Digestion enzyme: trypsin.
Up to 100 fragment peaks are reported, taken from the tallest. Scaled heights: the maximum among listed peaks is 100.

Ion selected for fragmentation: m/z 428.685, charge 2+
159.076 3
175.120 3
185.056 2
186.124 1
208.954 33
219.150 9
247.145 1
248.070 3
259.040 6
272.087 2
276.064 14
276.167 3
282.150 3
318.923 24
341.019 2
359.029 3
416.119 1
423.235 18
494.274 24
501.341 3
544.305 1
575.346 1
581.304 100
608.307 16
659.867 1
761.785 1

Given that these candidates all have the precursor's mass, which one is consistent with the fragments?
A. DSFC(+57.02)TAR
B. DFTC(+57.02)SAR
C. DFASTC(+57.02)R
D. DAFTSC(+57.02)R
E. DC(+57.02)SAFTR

Candidate E, DC(+57.02)SAFTR. Matched b and y ions by option: 1 for A, 1 for B, 1 for C, 1 for D and 6 for E.

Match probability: 0.99
Interpreted peaks: int. SA = 159.08 | y1 = 175.12 | a2 = 248.07 | b2 = 276.06 | y2 = 276.17 | y5-18^2 = 282.15 | b4-18 = 416.12 | y3 = 423.24 | y4 = 494.27 | y5 = 581.30